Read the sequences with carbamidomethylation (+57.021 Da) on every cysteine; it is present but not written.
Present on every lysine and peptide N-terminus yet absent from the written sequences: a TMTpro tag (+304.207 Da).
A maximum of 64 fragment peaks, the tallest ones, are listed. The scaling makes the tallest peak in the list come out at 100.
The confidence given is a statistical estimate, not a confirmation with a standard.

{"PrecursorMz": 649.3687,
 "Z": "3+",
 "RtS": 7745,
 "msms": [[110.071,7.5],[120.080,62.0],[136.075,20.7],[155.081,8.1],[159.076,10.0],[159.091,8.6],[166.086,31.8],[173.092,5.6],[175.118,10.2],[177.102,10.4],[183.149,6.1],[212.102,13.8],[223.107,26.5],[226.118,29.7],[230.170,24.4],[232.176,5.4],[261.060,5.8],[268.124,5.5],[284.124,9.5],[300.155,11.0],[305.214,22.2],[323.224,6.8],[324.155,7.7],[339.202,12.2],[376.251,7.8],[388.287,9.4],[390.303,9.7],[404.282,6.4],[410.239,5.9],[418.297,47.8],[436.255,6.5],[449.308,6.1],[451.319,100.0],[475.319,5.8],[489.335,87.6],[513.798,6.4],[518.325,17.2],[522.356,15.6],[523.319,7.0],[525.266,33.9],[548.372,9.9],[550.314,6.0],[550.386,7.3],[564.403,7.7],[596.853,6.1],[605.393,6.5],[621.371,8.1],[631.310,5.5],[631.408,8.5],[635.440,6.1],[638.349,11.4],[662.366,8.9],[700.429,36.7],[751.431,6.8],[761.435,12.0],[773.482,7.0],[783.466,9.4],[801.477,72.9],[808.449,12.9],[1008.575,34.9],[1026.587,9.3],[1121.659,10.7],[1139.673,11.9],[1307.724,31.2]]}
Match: IAPNTPQLADLIATGF
Reliability: near certain
PTMs: only the fixed ones | Molecular formula: C83[13C]7H145N19[15N]2O26 | Monoisotopic mass: 1945.0845 Da | Precursor error: -0.1 ppm | Bond coverage: 9 of 15 | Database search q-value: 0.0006 | From protein: BOS complex subunit NOMO1 (Nomo1, Q6GQT9) | Residues: 385-400 | Species: Mus musculus | Observed mass: 1945.084 Da | Cleavage: one end was not made by the enzyme | Order not shown by the fragments: P3-N4, P6-Q7, A9-A13
Peaks accounted for: 120.080 (imm F); 155.081 (int AT-H2O); 159.076 (int TG); 166.086 (y1); 173.092 (int AT); 212.102 (int PN); 223.107 (y2); 226.118 (int PQ); 300.155 (int LAD); 305.214 (intact tag); 324.155 (y3); 339.202 (int PQL); 390.303 (a1); 410.239 (int PQLA); 418.297 (b1); 489.335 (b2); 525.266 (int PQLAD); 638.349 (int PQLADL); 700.429 (b4); 773.482 (a5); 783.466 (b5-H2O); 801.477 (b5); 1008.575 (b7-H2O); 1026.587 (b7); 1121.659 (b8-H2O); 1139.673 (b8); 1307.724 (b10-H2O)

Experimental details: In terms of species, the sample is from Mus musculus. Sample details: material: chondrocytes; extract: total protein (unenriched); fraction: 12. The protease here was trypsin. Note that the instrument was Orbitrap Fusion Lumos.